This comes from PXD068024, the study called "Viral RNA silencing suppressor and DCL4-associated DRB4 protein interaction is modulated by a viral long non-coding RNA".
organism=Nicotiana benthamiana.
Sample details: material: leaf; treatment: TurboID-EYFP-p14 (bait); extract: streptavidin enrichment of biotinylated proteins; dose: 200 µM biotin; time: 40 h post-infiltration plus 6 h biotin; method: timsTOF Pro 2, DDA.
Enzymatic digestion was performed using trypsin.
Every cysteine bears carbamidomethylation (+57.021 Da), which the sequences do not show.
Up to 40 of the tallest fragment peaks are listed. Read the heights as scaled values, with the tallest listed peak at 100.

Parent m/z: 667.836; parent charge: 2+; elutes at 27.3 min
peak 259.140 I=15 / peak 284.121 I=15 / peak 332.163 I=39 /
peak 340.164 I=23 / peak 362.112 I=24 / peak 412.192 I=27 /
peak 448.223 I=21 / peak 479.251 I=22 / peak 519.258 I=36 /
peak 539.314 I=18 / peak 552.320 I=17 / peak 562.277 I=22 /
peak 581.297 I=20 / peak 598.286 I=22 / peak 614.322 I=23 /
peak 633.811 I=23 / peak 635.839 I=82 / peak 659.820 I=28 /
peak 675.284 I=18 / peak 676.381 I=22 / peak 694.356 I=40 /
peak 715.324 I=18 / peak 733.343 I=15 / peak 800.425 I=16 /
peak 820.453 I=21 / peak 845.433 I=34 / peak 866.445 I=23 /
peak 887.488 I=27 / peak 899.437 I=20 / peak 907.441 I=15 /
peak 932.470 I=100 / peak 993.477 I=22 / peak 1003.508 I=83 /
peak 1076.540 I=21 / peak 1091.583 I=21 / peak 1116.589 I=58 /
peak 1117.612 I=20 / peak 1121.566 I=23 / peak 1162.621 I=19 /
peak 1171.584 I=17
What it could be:
1. AM[+15.9949]LASLDELAER: 90%
Mods: oxidation on M2 | Molecular formula: C55H95N15O21S | Bonds covered: 4 of 11 | Precursor neutral mass: 1333.657 Da
Fragment annotation:
peak 259.140 I=15 "n/a" / peak 284.121 I=15 "n/a" / peak 332.163 I=39 "b3" /
peak 340.164 I=23 "n/a" / peak 362.112 I=24 "n/a" / peak 412.192 I=27 "n/a" /
peak 448.223 I=21 "n/a" / peak 479.251 I=22 "n/a" / peak 519.258 I=36 "n/a" /
peak 539.314 I=18 "n/a" / peak 552.320 I=17 "n/a" / peak 562.277 I=22 "n/a" /
peak 581.297 I=20 "n/a" / peak 598.286 I=22 "n/a" / peak 614.322 I=23 "n/a" /
peak 633.811 I=23 "n/a" / peak 635.839 I=82 "precursor-CH4SO++" / peak 659.820 I=28 "n/a" /
peak 675.284 I=18 "n/a" / peak 676.381 I=22 "n/a" / peak 694.356 I=40 "n/a" /
peak 715.324 I=18 "y6-NH3" / peak 733.343 I=15 "n/a" / peak 800.425 I=16 "n/a" /
peak 820.453 I=21 "n/a" / peak 845.433 I=34 "y7" / peak 866.445 I=23 "n/a" /
peak 887.488 I=27 "n/a" / peak 899.437 I=20 "n/a" / peak 907.441 I=15 "n/a" /
peak 932.470 I=100 "y8" / peak 993.477 I=22 "n/a" / peak 1003.508 I=83 "y9" /
peak 1076.540 I=21 "n/a" / peak 1091.583 I=21 "n/a" / peak 1116.589 I=58 "y10" /
peak 1117.612 I=20 "n/a" / peak 1121.566 I=23 "n/a" / peak 1162.621 I=19 "n/a" /
peak 1171.584 I=17 "n/a"